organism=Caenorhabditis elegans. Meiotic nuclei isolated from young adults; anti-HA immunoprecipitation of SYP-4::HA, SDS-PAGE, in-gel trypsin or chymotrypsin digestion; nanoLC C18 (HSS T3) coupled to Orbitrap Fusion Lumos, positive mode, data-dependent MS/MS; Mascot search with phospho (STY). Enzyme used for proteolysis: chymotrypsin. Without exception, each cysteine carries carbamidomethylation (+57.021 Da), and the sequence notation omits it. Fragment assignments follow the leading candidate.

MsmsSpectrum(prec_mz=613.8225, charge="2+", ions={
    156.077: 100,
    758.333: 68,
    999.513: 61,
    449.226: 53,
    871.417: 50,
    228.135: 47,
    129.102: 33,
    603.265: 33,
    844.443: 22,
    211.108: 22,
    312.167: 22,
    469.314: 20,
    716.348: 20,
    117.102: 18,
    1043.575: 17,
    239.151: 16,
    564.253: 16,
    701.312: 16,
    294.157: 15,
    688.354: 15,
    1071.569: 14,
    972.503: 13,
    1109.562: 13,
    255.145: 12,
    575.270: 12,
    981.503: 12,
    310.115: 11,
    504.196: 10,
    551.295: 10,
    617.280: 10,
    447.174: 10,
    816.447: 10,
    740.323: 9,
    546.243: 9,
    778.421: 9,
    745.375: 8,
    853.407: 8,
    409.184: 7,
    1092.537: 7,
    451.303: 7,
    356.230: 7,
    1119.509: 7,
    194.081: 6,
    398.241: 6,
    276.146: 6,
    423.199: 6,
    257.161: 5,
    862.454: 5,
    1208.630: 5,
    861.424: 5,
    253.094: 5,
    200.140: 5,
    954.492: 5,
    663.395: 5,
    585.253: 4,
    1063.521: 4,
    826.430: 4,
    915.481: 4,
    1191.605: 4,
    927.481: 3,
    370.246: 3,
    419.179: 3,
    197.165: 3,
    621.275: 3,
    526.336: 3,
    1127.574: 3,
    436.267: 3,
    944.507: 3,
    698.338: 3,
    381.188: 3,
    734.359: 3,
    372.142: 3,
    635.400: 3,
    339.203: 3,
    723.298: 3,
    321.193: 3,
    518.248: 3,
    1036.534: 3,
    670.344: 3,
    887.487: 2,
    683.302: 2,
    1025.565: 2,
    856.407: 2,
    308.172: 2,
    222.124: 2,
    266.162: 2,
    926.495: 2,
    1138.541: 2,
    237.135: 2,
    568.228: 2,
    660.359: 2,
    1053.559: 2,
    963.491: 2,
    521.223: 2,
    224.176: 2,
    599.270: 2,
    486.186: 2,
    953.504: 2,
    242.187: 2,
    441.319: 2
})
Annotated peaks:
mz,ion
156.077,y(1) +H
255.145,y(2) +V
312.167,y(3) +G
449.226,y(4) +H
564.253,y(5) +D
701.312,y(6) +H
758.333,y(7) +G
871.417,y(8) +I
999.513,y(9) +K
1127.574,y(10) +Q
228.135,b(2) +VQ
356.230,b(3) +K
469.314,b(4) +I
526.336,b(5) +G
663.395,b(6) +H
778.421,b(7) +D
915.481,b(8) +H
972.503,b(9) +G
1071.569,b(10) +V
237.135,y(2)-H2O
294.157,y(3)-H2O
546.243,y(5)-H2O
683.302,y(6)-H2O
740.323,y(7)-H2O
853.407,y(8)-H2O
981.503,y(9)-H2O
1109.562,y(10)-H2O
211.108,b(2)-NH3
339.203,b(3)-NH3
451.303,b(4)-H2O
954.492,b(9)-H2O
1053.559,b(10)-H2O
200.140,a(2)
441.319,a(4)
635.400,a(6)
887.487,a(8)
944.507,a(9)
1043.575,a(10)
242.187,internal KI
253.094,internal HD
257.161,internal QK
308.172,internal IGH
310.115,internal GHD
370.246,internal QKI
409.184,internal DHGV
423.199,internal IGHD
436.267,internal KIGH
447.174,internal GHDH
Potential peptides:
- VQKIGHDHGVH (confident, 99%)
Modifications: none
Matched intensity: 67%
Backbone bonds with an ion: 10 of 10
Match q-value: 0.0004
From protein: Cytochrome b-c1 complex subunit 1, mitochondrial (ucr-1, P98080)
Residues: 317-327
Taxon: Caenorhabditis elegans
Neutral mass: 1225.630 Da
Peptide ends: one end was not made by the enzyme
Residues whose order the peaks leave open: none